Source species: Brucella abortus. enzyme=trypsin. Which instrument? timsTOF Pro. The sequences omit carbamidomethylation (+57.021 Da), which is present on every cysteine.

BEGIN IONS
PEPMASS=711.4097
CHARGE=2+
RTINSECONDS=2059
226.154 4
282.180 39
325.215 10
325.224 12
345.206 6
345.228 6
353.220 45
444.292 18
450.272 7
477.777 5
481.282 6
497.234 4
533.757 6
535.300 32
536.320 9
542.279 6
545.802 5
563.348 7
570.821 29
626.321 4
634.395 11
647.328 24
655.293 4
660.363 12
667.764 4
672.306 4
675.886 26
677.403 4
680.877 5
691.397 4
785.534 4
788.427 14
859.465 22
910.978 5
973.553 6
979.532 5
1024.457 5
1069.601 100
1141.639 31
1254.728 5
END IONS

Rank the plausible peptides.
APIAPLAQTDVAVR - 99%

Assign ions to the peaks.
345.228 [y(3) +AVR], 444.292 [y(4) +V], 660.363 [y(6) +TD], 788.427 [y(7) +Q], 859.465 [y(8) +A], 1069.601 [y(10) +PL], 535.300 [y(10)²⁺], 570.821 [y(11)²⁺ +A], 675.886 [y(13)²⁺ +PI], 282.180 [b(3) +API], 353.220 [b(4) +A], 450.272 [b(5) +P], 563.348 [b(6) +L], 634.395 [b(7) +A], 477.777 [y(9)-H2O²⁺], 325.224 [a(4)]